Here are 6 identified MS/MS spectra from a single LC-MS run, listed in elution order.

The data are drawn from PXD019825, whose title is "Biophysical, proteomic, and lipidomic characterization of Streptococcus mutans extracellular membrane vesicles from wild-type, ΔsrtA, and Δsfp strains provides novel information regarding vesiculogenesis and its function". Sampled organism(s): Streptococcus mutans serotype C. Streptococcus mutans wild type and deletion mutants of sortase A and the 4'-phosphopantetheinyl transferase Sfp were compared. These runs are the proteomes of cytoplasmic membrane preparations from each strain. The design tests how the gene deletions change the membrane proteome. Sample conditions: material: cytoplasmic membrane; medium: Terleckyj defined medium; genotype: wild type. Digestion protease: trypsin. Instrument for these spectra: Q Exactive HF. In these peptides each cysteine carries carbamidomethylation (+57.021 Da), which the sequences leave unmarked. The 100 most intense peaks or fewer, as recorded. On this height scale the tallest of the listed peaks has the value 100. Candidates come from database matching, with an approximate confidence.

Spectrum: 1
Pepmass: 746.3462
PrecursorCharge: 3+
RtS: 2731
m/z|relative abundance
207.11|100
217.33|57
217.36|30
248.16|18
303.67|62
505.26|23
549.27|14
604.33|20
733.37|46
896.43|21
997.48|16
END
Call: SFDKAKEDGFDTYEVGEATK [0.90]
Chemical formula: C98H145N23O37; Error: -0.2 ppm; Explained intensity: 63%
Fragment matches:
a2: 207.11
y7: 733.37
y5: 505.26
y8: 896.43
y6: 604.33
y2: 248.16
y9: 997.48
b5: 549.27

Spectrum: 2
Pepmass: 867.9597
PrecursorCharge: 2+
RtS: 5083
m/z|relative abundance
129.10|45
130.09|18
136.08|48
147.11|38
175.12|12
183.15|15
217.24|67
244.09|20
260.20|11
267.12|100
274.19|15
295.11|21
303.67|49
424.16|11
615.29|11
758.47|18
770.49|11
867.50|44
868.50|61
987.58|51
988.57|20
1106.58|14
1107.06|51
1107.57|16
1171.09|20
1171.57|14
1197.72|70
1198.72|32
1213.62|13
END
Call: MYENPITQSNIALLK [0.99]
Chemical formula: C77H127N19O24S; Error: +1.5 ppm; Explained intensity: 52%
Fragment matches:
a2: 267.12
y11: 1197.72
y9: 987.58
Y immonium: 136.08
y1-H2O: 129.10
y1: 147.11
y11 iso1: 1198.72
b2: 295.11
int. EN: 244.09
y1-NH3: 130.09
y7: 758.47
y2: 260.20

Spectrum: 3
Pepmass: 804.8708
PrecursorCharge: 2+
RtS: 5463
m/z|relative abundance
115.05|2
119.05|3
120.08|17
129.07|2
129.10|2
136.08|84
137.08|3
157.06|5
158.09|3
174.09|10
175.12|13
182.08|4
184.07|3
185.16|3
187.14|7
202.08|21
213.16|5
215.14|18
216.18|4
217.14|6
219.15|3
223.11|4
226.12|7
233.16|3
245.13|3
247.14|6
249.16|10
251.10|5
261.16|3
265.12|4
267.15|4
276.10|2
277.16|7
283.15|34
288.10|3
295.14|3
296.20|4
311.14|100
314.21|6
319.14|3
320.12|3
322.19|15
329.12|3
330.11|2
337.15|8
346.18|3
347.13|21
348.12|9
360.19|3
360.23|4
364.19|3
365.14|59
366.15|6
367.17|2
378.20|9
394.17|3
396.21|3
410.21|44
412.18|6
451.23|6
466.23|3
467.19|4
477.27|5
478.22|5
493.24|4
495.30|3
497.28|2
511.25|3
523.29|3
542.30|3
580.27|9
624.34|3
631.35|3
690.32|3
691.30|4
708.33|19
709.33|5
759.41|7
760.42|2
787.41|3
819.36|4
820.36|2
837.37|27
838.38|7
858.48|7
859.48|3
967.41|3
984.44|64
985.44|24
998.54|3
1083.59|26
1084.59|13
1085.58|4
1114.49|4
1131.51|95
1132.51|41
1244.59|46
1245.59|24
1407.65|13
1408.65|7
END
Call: NSYLFFEQEEFR [0.99]
Chemical formula: C75H101N17O23; Error: +0.9 ppm; Explained intensity: 63%
Fragment matches:
y8: 1131.51
Y immonium: 136.08
y7: 984.44
b3: 365.14
y9: 1244.59
y8 iso1: 1132.51
y6: 837.37
y9 iso1: 1245.59
y7 iso1: 985.44
b2: 202.08
b3-H2O: 347.13
y5: 708.33
F immonium: 120.08
y2: 322.19
y10: 1407.65
y1: 175.12
a2: 174.09
int. YL-CO: 249.16
y4: 580.27
b3-NH3: 348.12
a3: 337.15
y6 iso1: 838.38
y10 iso1: 1408.65
int. YL: 277.16
y3: 451.23
b3 iso1: 366.15
int. SY: 251.10
y5 iso1: 709.33
y5-NH3: 691.30
y6-H2O: 819.36
int. SY-CO: 223.11
int. FF-CO: 267.15
y8-NH3: 1114.49
int. SYLF: 511.25
y7-NH3: 967.41
y5-H2O: 690.32
int. SYL: 364.19
int. FF: 295.14
y1-NH3: 158.09
b2-H2O: 184.07
int. LF: 261.16
int. LF-CO: 233.16
int. SYL-H2O: 346.18
Y immonium iso1: 137.08
y6-H2O iso1: 820.36

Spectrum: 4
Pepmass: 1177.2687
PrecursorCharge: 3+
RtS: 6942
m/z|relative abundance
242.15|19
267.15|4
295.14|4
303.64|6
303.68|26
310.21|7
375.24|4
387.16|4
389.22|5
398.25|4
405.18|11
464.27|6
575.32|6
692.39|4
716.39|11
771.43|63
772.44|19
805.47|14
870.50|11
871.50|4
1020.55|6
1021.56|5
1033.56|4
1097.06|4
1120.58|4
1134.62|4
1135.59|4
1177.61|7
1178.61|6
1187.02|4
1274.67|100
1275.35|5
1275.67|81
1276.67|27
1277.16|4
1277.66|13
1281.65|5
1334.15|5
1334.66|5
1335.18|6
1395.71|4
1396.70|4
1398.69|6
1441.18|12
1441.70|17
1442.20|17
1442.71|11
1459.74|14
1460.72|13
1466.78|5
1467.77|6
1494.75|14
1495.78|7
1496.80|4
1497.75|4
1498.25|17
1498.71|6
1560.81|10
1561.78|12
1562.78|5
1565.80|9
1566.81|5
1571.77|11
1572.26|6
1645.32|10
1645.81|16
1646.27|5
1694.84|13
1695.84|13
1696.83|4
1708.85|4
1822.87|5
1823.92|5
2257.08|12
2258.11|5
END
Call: RIQFFLSQNFNVAEQFTGQPGSYVPVAETVR [0.99]
Chemical formula: C161H241N43O47; Error: +1.5 ppm; Explained intensity: 59%
Fragment matches:
y12: 1274.67
y12 iso1: 1275.67
y7: 771.43
y12 iso2: 1276.67
y7 iso1: 772.44
int. IQ: 242.15
b6: 805.47
y14: 1459.74
b12: 1494.75
b14: 1694.84
b14 iso1: 1695.84
y8: 870.50
y15: 1560.81
b13: 1565.80
b8: 1020.55
y5: 575.32
a12: 1466.78
int. IQF: 389.22
b8 iso1: 1021.56
b10: 1281.65
b13 iso1: 1566.81
y10: 1120.58
y9: 1033.56
int. FF: 295.14
b11: 1395.71
b3: 398.25
int. FF-CO: 267.15
b9: 1134.62
b11 iso1: 1396.70
b14 iso2: 1696.83
b5: 692.39
y8 iso1: 871.50
y3: 375.24

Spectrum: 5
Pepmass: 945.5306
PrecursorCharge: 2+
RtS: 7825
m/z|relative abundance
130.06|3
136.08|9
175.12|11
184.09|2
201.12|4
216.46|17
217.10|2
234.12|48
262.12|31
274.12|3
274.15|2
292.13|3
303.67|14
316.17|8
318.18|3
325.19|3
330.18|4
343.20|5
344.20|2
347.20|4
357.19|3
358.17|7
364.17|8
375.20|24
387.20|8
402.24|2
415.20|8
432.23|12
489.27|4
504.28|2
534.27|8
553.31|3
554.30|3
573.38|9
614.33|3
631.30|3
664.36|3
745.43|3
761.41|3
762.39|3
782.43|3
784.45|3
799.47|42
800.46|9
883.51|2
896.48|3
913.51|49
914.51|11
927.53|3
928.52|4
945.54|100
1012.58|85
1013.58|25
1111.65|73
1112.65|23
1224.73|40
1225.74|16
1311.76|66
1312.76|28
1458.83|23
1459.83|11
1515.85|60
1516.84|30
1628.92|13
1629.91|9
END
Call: NFLGFSLVVNPELLTAR [0.99]
Chemical formula: C88H140N22O24; Error: +2.9 ppm; Explained intensity: 76%
Fragment matches:
y9: 1012.58
y10: 1111.65
y12: 1311.76
y14: 1515.85
y8: 913.51
a2: 234.12
y7: 799.47
y11: 1224.73
b2: 262.12
y14 iso1: 1516.84
y12 iso1: 1312.76
y9 iso1: 1013.58
b3: 375.20
y13: 1458.83
y10 iso1: 1112.65
y11 iso1: 1225.74
y15: 1628.92
b4: 432.23
y1: 175.12
y8 iso1: 914.51
y13 iso1: 1459.83
y15 iso1: 1629.91
y5: 573.38
b4-NH3: 415.20
b3-NH3: 358.17
y3: 347.20
int. SL: 201.12
y3-NH3: 330.18
b3-H2O: 357.19
y8-NH3: 896.48
int. GFS: 292.13
int. FLG: 318.18
int. GFS-H2O: 274.12
y7-NH3: 782.43

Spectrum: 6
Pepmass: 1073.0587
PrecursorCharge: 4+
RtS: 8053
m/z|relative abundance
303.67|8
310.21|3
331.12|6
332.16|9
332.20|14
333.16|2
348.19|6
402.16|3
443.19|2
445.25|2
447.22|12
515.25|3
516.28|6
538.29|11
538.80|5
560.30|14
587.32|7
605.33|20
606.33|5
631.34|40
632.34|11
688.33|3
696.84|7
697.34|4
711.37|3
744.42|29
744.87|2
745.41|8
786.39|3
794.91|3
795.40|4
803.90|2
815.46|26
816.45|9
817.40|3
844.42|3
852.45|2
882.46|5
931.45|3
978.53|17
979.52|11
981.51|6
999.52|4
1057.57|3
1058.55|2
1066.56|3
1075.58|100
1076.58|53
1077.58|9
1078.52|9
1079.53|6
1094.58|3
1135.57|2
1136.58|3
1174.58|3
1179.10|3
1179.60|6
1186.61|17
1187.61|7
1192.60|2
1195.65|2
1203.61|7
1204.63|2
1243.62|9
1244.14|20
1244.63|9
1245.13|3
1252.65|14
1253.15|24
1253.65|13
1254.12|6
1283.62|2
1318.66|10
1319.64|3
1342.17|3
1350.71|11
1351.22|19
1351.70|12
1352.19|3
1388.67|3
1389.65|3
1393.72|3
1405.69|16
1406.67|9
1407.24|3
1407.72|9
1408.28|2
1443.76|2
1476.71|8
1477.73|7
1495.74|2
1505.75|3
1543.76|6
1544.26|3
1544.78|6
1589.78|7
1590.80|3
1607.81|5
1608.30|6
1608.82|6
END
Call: SFIKEPDNFLNSLTLVNSLHSFPVLASDQPYAIALDGQK [0.99]
Chemical formula: C196H302N48O60; Error: +0.0 ppm; Explained intensity: 79%
Fragment matches:
y10: 1075.58
y10 iso1: 1076.58
y6: 631.34
y7: 744.42
y8: 815.46
b22^2 iso1: 1253.15
b22-NH3^2: 1244.14
b5: 605.33
b24^2 iso1: 1351.22
y11-NH3: 1186.61
y9: 978.53
y13: 1405.69
b22^2: 1252.65
y5: 560.30
y3: 332.20
b22^2 iso2: 1253.65
y4: 447.22
b24^2: 1350.71
y6 iso1: 632.34
y10^2: 538.29
y12: 1318.66
y10 iso2: 1077.58
b9: 1078.52
b22-H2O^2: 1243.62
int. SFP: 332.16
y14: 1476.71
y11-NH3 iso1: 1187.61
y11: 1203.61
b14-NH3: 1589.78
b12^2: 696.84
b5-H2O: 587.32
int. PYAIA: 516.28
b21^2 iso1: 1179.60
b9 iso1: 1079.53
b28^2: 1543.76
b3: 348.19
int. SDQ: 331.12
y10^2 iso1: 538.80
b29^2: 1607.81
b5 iso1: 606.33
b12^2 iso1: 697.34
y15^2: 795.40
b7: 817.40
b8: 931.45
b12-NH3^2: 688.33
b25^2: 1407.24
y10-H2O: 1057.57
b28^2 iso1: 1544.26
int. PVL: 310.21
b21^2: 1179.10
int. ASDQ: 402.16
b14-H2O^2: 794.91
b13: 1505.75
b10-NH3: 1174.58
b24-NH3^2: 1342.17
y13-NH3: 1388.67
y10-NH3: 1058.55
b20^2: 1135.57
b14^2: 803.90
b13-NH3^2: 744.87
int. SFP iso1: 333.16